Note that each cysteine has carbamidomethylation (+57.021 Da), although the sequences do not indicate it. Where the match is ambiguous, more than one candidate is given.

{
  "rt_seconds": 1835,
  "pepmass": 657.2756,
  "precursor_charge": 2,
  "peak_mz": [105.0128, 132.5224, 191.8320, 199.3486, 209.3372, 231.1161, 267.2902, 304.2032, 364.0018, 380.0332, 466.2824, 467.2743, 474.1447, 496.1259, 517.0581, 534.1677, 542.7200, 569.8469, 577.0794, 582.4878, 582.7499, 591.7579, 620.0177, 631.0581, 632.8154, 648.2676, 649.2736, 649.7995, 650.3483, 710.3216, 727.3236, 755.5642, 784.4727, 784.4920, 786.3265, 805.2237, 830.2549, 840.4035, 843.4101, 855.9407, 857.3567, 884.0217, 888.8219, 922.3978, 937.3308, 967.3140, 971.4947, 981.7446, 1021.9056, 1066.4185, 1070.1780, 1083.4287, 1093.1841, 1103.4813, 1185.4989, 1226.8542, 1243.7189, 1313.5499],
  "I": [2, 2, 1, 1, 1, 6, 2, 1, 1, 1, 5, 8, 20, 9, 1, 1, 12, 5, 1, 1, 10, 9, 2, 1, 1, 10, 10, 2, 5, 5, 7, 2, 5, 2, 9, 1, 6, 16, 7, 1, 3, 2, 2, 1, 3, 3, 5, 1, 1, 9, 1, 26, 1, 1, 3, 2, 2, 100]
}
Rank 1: MVY[Phospho]IY[Phospho]HSLK
Conf.: firm
Also possible: none
Elemental formula: C55H86N12O19P2S; Calculated mass: 1312.5328 Da; Error: +2.9 ppm; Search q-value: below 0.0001; Precursor neutral mass: 1312.537 Da
Ions assigned:
mz,ion
231.1161,b2
466.2824,y4-H2O
474.1447,b3
582.7499,y8-H2O(2+)
591.7579,y8(2+)
648.2676,precursor-H2O(2+)
727.3236,y5
830.2549,b5
840.4035,y6
967.3140,b6
1066.4185,y7-NH3
1083.4287,y7

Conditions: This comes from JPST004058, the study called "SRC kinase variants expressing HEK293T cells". The sample was obtained from Homo sapiens. Sample details: strain: HEK293T; material: cell lysate; extract: TiO2 phosphopeptide enrichment. Proteins were digested with trypsin.